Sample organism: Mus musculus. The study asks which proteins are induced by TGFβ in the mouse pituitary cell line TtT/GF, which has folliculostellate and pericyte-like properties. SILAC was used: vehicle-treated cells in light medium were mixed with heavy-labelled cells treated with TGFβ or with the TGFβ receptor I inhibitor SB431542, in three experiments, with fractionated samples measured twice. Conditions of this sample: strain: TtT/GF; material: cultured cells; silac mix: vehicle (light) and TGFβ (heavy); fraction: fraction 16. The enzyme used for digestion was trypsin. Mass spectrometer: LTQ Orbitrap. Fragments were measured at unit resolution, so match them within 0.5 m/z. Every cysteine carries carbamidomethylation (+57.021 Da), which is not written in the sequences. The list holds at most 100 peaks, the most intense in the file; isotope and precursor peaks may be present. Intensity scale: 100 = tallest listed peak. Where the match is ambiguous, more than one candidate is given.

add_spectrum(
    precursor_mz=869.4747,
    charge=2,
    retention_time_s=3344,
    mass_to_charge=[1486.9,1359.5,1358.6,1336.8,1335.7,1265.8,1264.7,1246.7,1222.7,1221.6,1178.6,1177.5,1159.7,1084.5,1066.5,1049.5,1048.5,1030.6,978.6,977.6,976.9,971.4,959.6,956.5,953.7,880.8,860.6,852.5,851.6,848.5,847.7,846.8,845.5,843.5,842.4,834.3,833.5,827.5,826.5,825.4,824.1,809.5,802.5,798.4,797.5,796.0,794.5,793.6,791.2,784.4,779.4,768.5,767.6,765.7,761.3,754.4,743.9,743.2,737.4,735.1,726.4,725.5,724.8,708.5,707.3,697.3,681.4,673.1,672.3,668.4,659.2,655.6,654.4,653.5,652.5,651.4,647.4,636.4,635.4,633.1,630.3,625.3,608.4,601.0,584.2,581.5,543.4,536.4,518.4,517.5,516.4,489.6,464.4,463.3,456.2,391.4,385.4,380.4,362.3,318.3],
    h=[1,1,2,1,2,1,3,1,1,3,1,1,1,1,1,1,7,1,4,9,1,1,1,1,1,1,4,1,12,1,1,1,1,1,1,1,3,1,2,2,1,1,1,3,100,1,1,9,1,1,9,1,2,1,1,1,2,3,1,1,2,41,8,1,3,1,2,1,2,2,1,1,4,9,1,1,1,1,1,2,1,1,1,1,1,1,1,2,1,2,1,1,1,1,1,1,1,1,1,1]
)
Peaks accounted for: 977.6 [y(8)], 793.6 [b(15)(2+)], 724.8 [y(13)(2+)], 1048.5 [y(9)], 860.6 [prec-H2O(2+)], 654.4 [y(5)], 978.6 [y(8) 13C], 743.2 [b(8)-H2O], 1264.7 [y(11)], 1221.6 [b(12)], 517.5 [y(4)], 1335.7 [y(12)], 668.4 [y(12)(2+)], 1049.5 [y(9) 13C], 1265.8 [y(11) 13C], 1222.7 [b(12) 13C], 1336.8 [y(12) 13C], 655.6 [y(5) 13C], 518.4 [y(4) 13C]
Top candidate: GTMIASEAPLLHHQVK[Label:13C(6)]
Reliability: secure, 99%
Runners-up: none close
Modified residues: a heavy SILAC label on K16
Molecular formula: C70[13C]6H126N22O22S
Precursor error: +0.5 ppm
Bonds covered: 8 of 15
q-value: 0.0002
Species: Mus musculus